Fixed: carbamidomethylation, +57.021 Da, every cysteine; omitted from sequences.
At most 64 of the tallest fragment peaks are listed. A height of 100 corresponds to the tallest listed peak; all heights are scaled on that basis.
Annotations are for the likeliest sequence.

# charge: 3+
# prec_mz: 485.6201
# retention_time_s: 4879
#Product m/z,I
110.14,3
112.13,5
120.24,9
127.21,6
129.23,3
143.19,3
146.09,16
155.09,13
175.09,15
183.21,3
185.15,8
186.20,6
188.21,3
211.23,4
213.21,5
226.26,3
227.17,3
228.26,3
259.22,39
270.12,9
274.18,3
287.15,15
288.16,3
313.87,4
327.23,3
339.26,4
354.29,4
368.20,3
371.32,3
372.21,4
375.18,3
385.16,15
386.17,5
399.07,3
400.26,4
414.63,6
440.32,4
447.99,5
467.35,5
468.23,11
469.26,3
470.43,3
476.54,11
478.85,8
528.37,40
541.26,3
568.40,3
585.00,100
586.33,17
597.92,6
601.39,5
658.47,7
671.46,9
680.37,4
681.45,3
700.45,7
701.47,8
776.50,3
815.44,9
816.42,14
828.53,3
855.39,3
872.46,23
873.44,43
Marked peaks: 175.09 y1 +R, 274.18 y2 +V, 375.18 y3 +T, 601.39 y5 +PE, 828.53 y7 +AR, 478.85 y8²⁺ +Q, 528.37 y9²⁺ +V, 585.00 y10²⁺ +I, 658.47 y11²⁺ +F, 287.15 b2 +[Delta:H(2)C(2)]-LF, 400.26 b3 +I, 476.54 b8²⁺, 112.13 a1, 259.22 a2, 120.24 imm F
Proposed peptides:
1. [Delta:H(2)C(2)]-LFIVQARPETVR (prob. 75%)
Observed mass: 1453.838 Da

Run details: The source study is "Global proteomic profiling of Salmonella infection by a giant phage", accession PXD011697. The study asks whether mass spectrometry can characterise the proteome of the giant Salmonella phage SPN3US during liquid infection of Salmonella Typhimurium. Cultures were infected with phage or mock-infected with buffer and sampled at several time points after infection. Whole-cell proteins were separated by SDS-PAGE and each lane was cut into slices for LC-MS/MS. Sample details: organism: Salmonella enterica serovar Typhimurium; material: cells; medium: M9CA medium with glucose. Cleavage enzyme: trypsin. Spectra from Orbitrap Fusion Lumos. Fragment tolerance: 0.5 m/z.